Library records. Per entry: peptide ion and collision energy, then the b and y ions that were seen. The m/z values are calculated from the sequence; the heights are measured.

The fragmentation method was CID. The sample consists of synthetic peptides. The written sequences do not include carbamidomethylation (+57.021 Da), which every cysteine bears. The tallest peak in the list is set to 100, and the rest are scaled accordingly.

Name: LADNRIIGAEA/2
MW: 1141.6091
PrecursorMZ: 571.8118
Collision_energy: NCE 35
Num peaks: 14
219.098 9 y2
347.156 18 y4
414.198 3 b4
460.240 18 y5
462.767 15 b9^2
479.751 3 y9^2
515.270 9 y10^2
527.288 100 b10^2
683.383 29 b6
796.468 91 b7
843.468 3 y8
853.489 9 b8
924.526 56 b9
958.495 12 y9

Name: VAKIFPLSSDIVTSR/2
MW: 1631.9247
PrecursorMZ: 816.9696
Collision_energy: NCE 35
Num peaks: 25
299.208 5 b3
363.199 2 y3
389.209 2 y7^2
412.292 21 b4
428.768 2 b8^2
462.267 2 y4
559.360 30 b5
575.351 7 y5
611.327 2 y11^2
656.413 2 b6
686.398 2 b13^2
690.378 2 y6
731.917 22 y13^2
767.435 4 y14^2
769.497 4 b7
777.410 6 y7
856.529 2 b8
864.442 7 y8
977.526 4 y9
1058.588 5 b10
1074.579 100 y10
1171.672 2 b11
1221.647 62 y11
1270.741 2 b12
1334.731 17 y12

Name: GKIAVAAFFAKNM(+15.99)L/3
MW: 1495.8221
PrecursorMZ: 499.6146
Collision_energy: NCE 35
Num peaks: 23
186.124 2 b2
296.660 2 y5^2
306.197 3 b7^2
370.245 27 b4
379.732 9 b8^2
393.180 2 y3
443.728 12 y7^2
453.266 15 b9^2
469.313 5 b5
488.784 3 b10^2
521.275 14 y4
540.350 4 b6
552.832 4 b11^2
592.312 34 y5
609.853 12 b12^2
611.388 17 b7
656.360 3 y12^2
683.371 100 b13^2
720.408 1 y13^2
739.381 22 y6
758.456 14 b8
886.449 2 y7
905.524 2 b9

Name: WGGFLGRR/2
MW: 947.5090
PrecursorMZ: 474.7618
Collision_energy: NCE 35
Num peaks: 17
175.119 59 y1
244.108 18 b2
251.166 5 y4^2
301.130 33 b3
324.701 10 y5^2
331.220 3 y2
353.211 56 y6^2
381.722 69 y7^2
387.706 4 b7^2
388.242 37 y3
448.198 13 b4
501.326 31 y4
561.282 12 b5
648.394 6 y5
705.415 17 y6
762.437 18 y7
774.405 100 b7

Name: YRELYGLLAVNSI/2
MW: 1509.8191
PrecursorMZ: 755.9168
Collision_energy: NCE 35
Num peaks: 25
219.134 2 y2
320.172 3 b2
333.177 23 y3
432.245 12 y4
449.214 3 b3
503.282 26 y5
504.779 9 b8^2
540.298 11 b9^2
562.298 17 b4
589.832 25 b10^2
616.366 33 y6
646.854 10 b11^2
690.370 78 b12^2
725.362 32 b5
729.451 6 y7
782.383 6 b6
786.472 16 y8
895.467 62 b7
949.535 13 y9
1008.551 88 b8
1062.619 2 y10
1079.588 68 b9
1178.657 100 b10
1191.662 4 y11
1292.700 11 b11

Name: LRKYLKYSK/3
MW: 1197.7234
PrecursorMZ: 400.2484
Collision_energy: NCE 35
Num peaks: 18
135.600 10 b2^2
147.113 14 y1
199.108 10 y3^2
234.145 14 y2
263.155 10 y4^2
270.192 19 b2
281.179 33 b4^2
319.697 24 y5^2
337.721 24 b5^2
465.276 14 y7^2
483.300 52 b7^2
525.303 43 y4
526.816 100 b8^2
543.327 14 y8^2
561.351 14 b4
638.387 14 y5
674.435 33 b5
802.530 14 b6

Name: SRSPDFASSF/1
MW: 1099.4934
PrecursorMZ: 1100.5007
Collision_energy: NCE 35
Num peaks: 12
331.172 4 b3
428.225 1 b4
543.252 100 b5
558.256 1 y5
673.283 4 y6
690.321 7 b6
761.358 5 b7
770.336 8 y7
848.390 6 b8
857.368 5 y8
935.422 13 b9
1013.469 2 y9

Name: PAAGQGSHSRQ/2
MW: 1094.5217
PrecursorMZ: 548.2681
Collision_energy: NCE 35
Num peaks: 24
169.097 12 b2
240.134 15 b3
297.156 6 b4
303.178 9 y2
390.210 30 y3
397.183 2 b9^2
400.194 5 y7^2
425.214 17 b5
428.705 14 y8^2
464.223 100 y9^2
475.234 92 b10^2
482.236 8 b6
499.742 59 y10^2
527.268 39 y4
569.268 3 b7
614.300 15 y5
671.322 79 y6
706.327 26 b8
793.359 8 b9
799.381 18 y7
856.402 44 y8
927.439 36 y9
949.460 6 b10
998.476 6 y10